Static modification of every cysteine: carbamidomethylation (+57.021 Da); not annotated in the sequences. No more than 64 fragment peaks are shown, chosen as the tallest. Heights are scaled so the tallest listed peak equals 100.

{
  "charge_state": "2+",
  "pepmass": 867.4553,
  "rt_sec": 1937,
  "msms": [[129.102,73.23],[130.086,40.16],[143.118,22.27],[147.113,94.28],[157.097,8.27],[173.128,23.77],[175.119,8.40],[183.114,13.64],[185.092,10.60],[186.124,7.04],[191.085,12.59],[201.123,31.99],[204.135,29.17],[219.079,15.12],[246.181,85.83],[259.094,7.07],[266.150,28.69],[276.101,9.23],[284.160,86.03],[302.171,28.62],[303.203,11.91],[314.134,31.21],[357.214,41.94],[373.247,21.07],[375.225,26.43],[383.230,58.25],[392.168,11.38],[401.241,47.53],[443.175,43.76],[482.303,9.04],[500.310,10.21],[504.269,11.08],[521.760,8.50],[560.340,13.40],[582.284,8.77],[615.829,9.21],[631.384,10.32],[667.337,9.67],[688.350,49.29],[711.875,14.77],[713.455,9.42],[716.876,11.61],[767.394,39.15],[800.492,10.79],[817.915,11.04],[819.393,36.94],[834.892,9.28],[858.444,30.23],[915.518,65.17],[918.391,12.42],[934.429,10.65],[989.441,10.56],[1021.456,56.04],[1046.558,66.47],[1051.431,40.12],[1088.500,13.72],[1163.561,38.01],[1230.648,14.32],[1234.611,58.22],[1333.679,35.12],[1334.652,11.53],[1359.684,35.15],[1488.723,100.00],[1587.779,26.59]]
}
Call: VTTVVAK(me)SDMP(ox)AEEVK
Estimated probability: 0.90
Competing matches: n/a
Chemical formula: C74H128N18O27S; Backbone bonds with an ion: 14 of 15; Source protein: Tr-type G domain-containing protein (PANT1444_LOCUS10410, A0A7S0ELL7); Organism: Phaeocystis antarctica; Observed mass: 1732.896 Da
Matched peaks:
129.10 → y1-H2O
130.09 → y1-NH3
147.11 → y1
157.10 → internal-P(ox)A-CO
173.13 → a2
183.11 → b2-H2O
185.09 → internal-P(ox)A
201.12 → b2
246.18 → y2
259.09 → internal-EE
284.16 → b3-H2O
302.17 → b3
314.13 → internal-P(ox)AE
357.21 → y3-H2O
373.25 → a4
375.23 → y3
383.23 → b4-H2O
401.24 → b4
443.18 → internal-P(ox)AEE
482.30 → b5-H2O
500.31 → b5
504.27 → y4
582.28 → y10++
615.83 → b12++
667.34 → y12++
688.35 → y6
713.46 → b7
716.88 → y13++
767.39 → y14++
800.49 → b8
817.92 → y15++
819.39 → y7
858.44 → p-H2O++
915.52 → b9
934.43 → y8
1021.46 → y9
1046.56 → b10
1163.56 → y10
1230.65 → b12
1234.61 → y11
1333.68 → y12
1359.68 → b13
1488.72 → b14
1587.78 → b15

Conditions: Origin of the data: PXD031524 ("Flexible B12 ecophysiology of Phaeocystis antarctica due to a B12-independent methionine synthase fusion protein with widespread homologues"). The origin of the sample is Phaeocystis antarctica. Proteins were digested with trypsin. MS used: Q Exactive.